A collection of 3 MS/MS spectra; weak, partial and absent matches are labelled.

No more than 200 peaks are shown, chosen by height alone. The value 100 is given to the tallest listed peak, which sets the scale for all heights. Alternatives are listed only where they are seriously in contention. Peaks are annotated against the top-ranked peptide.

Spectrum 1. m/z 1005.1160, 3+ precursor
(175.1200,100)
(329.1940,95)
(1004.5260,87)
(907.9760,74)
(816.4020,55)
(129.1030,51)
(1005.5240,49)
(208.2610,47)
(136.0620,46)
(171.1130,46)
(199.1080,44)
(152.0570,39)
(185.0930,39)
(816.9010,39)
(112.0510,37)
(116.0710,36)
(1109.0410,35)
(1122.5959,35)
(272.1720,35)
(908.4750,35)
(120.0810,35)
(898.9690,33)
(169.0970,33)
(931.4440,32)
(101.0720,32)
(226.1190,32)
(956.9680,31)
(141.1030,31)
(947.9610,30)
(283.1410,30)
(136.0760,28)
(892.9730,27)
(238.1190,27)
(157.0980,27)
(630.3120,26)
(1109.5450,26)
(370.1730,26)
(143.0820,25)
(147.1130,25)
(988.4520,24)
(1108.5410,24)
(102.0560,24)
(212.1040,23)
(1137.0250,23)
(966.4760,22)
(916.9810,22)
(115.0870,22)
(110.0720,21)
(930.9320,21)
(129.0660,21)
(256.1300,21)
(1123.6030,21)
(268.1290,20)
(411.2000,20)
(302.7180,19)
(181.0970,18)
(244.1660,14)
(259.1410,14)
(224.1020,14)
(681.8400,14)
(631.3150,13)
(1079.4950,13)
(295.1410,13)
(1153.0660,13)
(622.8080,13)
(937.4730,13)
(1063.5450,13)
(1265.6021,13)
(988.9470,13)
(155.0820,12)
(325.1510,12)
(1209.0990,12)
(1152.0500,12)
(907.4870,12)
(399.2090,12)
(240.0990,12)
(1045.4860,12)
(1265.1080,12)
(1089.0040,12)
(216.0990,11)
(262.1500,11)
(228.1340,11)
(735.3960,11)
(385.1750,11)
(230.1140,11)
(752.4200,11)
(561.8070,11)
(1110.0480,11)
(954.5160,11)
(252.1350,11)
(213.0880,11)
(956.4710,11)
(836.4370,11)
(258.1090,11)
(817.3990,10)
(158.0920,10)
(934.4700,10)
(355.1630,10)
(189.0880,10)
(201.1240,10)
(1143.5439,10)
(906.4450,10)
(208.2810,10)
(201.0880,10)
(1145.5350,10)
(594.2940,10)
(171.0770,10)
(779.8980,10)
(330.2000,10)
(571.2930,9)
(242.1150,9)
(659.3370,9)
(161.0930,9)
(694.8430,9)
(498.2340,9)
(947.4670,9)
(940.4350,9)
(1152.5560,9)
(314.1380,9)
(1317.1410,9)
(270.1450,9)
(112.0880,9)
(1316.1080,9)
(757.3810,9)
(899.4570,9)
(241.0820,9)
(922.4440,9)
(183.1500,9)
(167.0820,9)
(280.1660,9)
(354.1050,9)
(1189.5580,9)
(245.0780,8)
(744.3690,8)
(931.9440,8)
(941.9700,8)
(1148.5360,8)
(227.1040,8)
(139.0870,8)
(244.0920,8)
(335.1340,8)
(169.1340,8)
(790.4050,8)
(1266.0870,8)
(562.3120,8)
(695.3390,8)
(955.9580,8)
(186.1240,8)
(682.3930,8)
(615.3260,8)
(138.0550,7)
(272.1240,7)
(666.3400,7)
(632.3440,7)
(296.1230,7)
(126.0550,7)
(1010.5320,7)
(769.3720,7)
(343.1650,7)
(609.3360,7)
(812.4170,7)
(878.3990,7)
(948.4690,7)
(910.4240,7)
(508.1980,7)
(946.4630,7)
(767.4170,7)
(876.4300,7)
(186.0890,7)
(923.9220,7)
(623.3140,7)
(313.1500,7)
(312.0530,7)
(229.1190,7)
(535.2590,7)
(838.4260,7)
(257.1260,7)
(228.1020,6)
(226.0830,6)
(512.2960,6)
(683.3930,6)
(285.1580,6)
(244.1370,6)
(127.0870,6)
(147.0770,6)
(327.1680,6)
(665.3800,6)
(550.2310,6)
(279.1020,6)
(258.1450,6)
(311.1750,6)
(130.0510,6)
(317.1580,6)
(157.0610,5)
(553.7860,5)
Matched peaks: immonium Q (101.0720), immonium E (102.0560), immonium R-NH3 (112.0880), immonium Y (136.0760), y1-NH3 (158.0920), a2 (161.0930), b2-H2O (171.0770), y1 (175.1200), b2 (189.0880), a3 (258.1450), b3-H2O (268.1290), y2 (272.1720), y10 2+ (622.8080), y10 2+ 13C (623.3140), y11 2+ (666.3400), y12 2+ (694.8430), y12 2+ 13C (695.3390), y13 2+ (744.3690), y15 2+ (816.4020), y15 2+ 13C (816.9010), y15 2+ 13C2 (817.3990), y17 2+ (930.9320), y18 2+ (988.4520), y18 2+ 13C (988.9470), y20-H2O 2+ (1079.4950), y21-NH3 2+ (1137.0250), y21 2+ (1145.5350), y24-H3PO4 2+ (1265.1080), y24-H3PO4 2+ 13C (1265.6021)
What it could be:
1. STPTGS[Phospho]LNSLDNDGSVGSPEQQNYGRPR: possible, 50%
2. STPTGSLNS[Phospho]LDNDGSVGSPEQQNYGRPR: unlikely, 25%
3. STPT[Phospho]GSLNSLDNDGSVGSPEQQNYGRPR: unlikely, 10%
4. anything else: unlikely, 15%
Source protein: Cell polarity protein (NCU00622, Q7SI30)

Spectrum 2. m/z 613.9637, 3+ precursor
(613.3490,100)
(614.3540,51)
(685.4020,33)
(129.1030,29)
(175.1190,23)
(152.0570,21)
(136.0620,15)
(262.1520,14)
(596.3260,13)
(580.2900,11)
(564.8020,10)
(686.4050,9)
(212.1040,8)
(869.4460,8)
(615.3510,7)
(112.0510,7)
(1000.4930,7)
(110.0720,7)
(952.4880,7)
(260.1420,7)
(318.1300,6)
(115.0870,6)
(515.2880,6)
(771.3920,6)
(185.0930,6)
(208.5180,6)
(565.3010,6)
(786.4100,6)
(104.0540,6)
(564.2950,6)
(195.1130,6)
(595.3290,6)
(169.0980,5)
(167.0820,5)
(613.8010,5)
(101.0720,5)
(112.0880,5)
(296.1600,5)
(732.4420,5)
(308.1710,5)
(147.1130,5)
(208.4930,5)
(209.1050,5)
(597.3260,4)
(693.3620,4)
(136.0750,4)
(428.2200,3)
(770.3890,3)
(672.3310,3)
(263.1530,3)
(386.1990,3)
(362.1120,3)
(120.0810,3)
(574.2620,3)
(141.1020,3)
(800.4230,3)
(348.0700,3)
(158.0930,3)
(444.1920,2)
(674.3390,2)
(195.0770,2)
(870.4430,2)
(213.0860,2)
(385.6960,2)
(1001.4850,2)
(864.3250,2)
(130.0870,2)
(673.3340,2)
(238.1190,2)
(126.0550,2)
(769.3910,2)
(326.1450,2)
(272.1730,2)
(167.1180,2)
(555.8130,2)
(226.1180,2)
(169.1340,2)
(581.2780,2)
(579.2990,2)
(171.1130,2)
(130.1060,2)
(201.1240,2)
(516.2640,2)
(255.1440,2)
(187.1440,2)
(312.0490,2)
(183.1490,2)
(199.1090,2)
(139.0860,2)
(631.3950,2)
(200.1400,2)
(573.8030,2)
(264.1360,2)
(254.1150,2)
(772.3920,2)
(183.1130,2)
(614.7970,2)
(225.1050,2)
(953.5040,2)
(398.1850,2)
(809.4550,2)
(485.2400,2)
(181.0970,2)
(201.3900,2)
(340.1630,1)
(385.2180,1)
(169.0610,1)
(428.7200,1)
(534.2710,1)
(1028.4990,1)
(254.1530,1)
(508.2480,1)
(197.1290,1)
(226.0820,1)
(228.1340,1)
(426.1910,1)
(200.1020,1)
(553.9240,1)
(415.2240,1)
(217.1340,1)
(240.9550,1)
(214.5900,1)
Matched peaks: immonium Q (101.0720), immonium H (110.0720), immonium R-NH3 (112.0880), y1-NH3 (158.0930), y1 (175.1190), b2 (209.1050), y2-NH3 (255.1440), y2 (272.1730), b3 (308.1710), PPS[Phospho] internal (362.1120), y9-H3PO4 2+ (428.2200), y9-H3PO4 2+ 13C (428.7200), y5 (515.2880), y11 2+ (574.2620), b6 (580.2900), y7-NH3 (672.3310), y7-NH3 13C (673.3340), b7 (693.3620), y8-NH3 (769.3910), y8 (786.4100), b9-H2O (869.4460), b9-H2O 13C (870.4430), y10-H3PO4 (952.4880)
What it could be:
1. AHVSGQLPPS[Phospho]PSSSVGPR: confident, 99%
Modifications: phosphorylation on S10
Source protein: Cell cycle inhibitor Nif1 (NCU08606, V5IRB8)

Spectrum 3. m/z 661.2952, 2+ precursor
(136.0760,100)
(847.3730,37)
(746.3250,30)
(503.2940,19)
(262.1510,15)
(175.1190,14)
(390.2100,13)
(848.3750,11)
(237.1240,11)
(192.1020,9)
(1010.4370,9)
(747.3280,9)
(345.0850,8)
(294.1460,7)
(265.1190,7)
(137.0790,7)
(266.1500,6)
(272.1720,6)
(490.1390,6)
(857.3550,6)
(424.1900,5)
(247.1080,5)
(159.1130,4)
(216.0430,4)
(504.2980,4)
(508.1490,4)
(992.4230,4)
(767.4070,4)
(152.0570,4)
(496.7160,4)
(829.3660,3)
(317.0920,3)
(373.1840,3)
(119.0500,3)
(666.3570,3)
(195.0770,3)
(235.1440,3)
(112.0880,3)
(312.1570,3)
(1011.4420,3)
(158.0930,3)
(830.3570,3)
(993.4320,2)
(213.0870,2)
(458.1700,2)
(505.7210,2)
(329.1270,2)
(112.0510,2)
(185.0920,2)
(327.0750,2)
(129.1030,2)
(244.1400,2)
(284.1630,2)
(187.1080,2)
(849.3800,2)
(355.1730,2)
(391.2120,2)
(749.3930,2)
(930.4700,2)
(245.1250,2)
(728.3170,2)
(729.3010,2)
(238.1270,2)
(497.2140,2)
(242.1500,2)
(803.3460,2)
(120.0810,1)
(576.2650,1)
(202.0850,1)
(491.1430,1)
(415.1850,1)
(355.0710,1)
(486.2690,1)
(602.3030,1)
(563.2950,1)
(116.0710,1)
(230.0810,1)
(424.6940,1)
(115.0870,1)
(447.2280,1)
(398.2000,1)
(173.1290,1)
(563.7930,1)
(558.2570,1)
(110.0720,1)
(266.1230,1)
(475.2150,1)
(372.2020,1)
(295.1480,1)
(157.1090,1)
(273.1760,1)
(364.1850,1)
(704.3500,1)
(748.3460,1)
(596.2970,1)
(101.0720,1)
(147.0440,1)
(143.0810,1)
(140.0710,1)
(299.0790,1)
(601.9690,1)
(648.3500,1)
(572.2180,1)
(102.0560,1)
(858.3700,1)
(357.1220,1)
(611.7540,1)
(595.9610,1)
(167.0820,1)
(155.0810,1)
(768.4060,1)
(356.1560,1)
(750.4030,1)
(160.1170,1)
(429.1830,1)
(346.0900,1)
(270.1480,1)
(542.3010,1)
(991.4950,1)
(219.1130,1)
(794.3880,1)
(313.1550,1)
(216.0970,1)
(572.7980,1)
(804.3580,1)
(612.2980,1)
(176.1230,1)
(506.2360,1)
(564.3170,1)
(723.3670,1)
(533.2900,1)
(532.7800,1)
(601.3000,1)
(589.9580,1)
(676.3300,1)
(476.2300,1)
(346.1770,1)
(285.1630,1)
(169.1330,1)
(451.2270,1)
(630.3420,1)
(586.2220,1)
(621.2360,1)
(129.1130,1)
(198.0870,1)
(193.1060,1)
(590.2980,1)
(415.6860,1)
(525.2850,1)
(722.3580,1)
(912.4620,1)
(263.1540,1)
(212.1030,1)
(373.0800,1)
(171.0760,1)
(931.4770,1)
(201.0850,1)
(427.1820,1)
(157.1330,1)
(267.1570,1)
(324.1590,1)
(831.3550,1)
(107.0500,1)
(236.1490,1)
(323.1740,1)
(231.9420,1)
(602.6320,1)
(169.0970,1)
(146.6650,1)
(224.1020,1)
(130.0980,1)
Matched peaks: immonium Q (101.0720), immonium R-NH3 (112.0880), immonium R (129.1130), immonium Y (136.0760), immonium Y 13C (137.0790), y1-H2O (157.1090), y1-NH3 (158.0930), y1 (175.1190), y1 13C (176.1230), a2 (185.0920), b2-H2O (195.0770), QS-H2O internal (198.0870), b2 (213.0870), immonium Y(ph) (216.0430), QS internal (216.0970), YT-CO internal (237.1240), YT-CO internal 13C (238.1270), IQ internal (242.1500), y2-H2O (244.1400), y2-NH3 (245.1250), YT-H2O internal (247.1080), y2 (262.1510), y2 13C (263.1540), YT internal (265.1190), YT internal 13C (266.1230), a3 (284.1630), b3-H2O (294.1460), b3-H2O 13C (295.1480), b3 (312.1570), TY[Phospho]-CO internal (317.0920), TY[Phospho]-H2O internal (327.0750), Y[Phospho]I-CO internal (329.1270), TY[Phospho] internal (345.0850), TY[Phospho] internal 13C (346.0900), TVY-H2O internal (346.1770), Y[Phospho]I internal (357.1220), TVY internal (364.1850), y3-H2O (372.2020), y3-NH3 (373.1840), y3 (390.2100), y3 13C (391.2120), y6-H2O 2+ (415.1850), y6-H2O 2+ 13C (415.6860), y6 2+ (424.1900), y6 2+ 13C (424.6940), TY[Phospho]I internal (458.1700), b4 (475.2150), y4-NH3 (486.2690), YTY[Phospho]-H2O internal (490.1390), YTY[Phospho]-H2O internal 13C (491.1430), y7-H2O 2+ (496.7160), y7-H2O 2+ 13C (497.2140), y4 (503.2940), y4 13C (504.2980), y7 2+ (505.7210), YTY[Phospho] internal (508.1490), b5-H2O (558.2570), b5 (576.2650), YTY[Phospho]I internal (621.2360), y5-H2O (728.3170), y5-NH3 (729.3010), y5 (746.3250), y5 13C (747.3280), y6-H2O (829.3660), y6 (847.3730), y6 13C (848.3750), y6 13C2 (849.3800), y7-H2O (992.4230), y7-H2O 13C (993.4320), y7 (1010.4370), y7 13C (1011.4420)
What it could be:
1. [Gln->pyro-Glu]-QTVYTY[Phospho]IQSR: confident, 99%
Modifications: cyclisation to pyroglutamate on the N-terminus and phosphorylation on Y6
Source protein: Protein kinase Yak1 (prk-2, Q7SBT7)

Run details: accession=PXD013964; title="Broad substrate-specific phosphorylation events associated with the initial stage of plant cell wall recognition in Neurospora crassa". The sample originates from Neurospora crassa. The digestion used trypsin. Which instrument? Q Exactive.